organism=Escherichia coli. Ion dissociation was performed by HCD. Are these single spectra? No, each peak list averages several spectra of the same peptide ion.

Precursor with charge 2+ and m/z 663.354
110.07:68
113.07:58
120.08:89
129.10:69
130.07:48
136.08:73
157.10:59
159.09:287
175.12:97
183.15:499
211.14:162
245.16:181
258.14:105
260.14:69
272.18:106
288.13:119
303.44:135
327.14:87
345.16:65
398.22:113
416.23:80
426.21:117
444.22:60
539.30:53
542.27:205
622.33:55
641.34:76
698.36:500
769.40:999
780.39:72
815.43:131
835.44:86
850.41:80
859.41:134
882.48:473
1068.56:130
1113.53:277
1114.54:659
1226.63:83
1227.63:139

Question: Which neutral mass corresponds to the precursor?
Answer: 1324.693 Da, the result of (m/z minus 1.00728) times 2.

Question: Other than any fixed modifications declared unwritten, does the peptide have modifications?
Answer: The answer is no.

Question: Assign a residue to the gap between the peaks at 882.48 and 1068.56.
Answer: Difference 186.08, in line with tryptophan (W) (residue mass 186.08).

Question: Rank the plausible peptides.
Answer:
* VGTWIAGVGYRF: 99%

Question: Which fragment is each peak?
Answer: {"y7": 769.40, "y6": 698.36, "y8": 882.48, "W immonium": 159.09, "y4": 542.27, "y9": 1068.56, "int TW": 288.13, "b4-18": 426.21, "b3": 258.14, "F immonium": 120.08, "int GTW-18": 327.14, "y11": 1226.63, "a4": 416.23, "y5": 641.34, "Y immonium": 136.08, "int TW-28": 260.14, "a2": 129.10, "int GTW": 345.16, "b4": 444.22, "b2": 157.10, "b5-18": 539.30}

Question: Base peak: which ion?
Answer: m/z 769.40 corresponds to y7, i.e. the last 7 residues (AGVGYRF), charge 1+.

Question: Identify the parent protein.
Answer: Outer membrane protein X (ompX, P0A917), residues 160 to 171.